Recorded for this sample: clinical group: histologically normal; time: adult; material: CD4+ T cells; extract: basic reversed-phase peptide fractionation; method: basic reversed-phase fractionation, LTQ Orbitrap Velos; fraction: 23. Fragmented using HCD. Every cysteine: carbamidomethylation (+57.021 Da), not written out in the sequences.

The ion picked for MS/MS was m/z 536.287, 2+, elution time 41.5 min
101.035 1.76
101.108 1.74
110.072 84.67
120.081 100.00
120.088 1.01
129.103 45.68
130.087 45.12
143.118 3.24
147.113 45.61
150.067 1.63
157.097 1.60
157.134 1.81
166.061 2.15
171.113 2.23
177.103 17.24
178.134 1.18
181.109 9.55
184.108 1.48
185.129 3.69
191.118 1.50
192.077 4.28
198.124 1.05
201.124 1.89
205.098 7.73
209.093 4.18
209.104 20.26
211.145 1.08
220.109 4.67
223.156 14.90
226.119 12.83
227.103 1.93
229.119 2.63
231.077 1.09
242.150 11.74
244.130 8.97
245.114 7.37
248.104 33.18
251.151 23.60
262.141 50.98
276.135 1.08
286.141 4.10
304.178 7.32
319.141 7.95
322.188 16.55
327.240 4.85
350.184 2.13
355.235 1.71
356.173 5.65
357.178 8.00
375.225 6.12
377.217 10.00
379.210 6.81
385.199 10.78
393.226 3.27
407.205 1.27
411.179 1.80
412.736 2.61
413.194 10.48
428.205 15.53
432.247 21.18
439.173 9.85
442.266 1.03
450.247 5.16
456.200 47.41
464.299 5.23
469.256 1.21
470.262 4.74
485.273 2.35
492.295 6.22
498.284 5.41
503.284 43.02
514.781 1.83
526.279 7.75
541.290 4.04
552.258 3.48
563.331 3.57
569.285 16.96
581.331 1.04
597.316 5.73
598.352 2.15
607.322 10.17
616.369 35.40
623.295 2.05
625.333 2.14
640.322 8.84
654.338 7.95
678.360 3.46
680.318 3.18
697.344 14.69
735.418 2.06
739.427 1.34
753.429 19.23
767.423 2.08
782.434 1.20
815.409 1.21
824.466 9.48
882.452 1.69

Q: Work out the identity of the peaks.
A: y1 +K at 147.113; y2 +D at 262.141; y3 +L at 375.225; y4 +G at 432.247; y5 +A at 503.284; y6 +L at 616.369; y7 +H at 753.429; y7++ at 377.217; y8 +A at 824.466; y8++ at 412.736; b1 +(+43.01)-G at 101.035; b2 +F at 248.104; b3 +A at 319.141; b4 +H at 456.200; b5 +L at 569.285; b6 +A at 640.322; b7 +G at 697.344; y1-H2O at 129.103; y1-NH3 at 130.087; y2-H2O at 244.130; y2-NH3 at 245.114; y5-H2O at 485.273; y6-H2O at 598.352; y7-H2O at 735.418; a2 at 220.109; a4 at 428.205; a5 at 541.290; int. GL-CO at 143.118; int. LA-CO at 157.134; int. GL at 171.113; int. AH-CO at 181.109; int. LA at 185.129; int. LD-CO at 201.124; int. AH at 209.104; int. HL-CO at 223.156; int. LD at 229.119; int. LAG at 242.150; int. HL at 251.151; int. GLD at 286.141; int. AHL at 322.188; int. LAGL at 355.235; int. FAH at 356.173; int. AGLD at 357.178; int. HLAG at 379.210; int. AHLA at 393.226; int. FAHL at 469.256; immonium K at 101.108; immonium H at 110.072; immonium F at 120.081

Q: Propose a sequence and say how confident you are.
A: (+43.01)-GFAHLAGLDK (fairly confident)

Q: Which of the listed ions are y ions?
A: y1, y2, y3, y4, y5, y6, y7 and y8.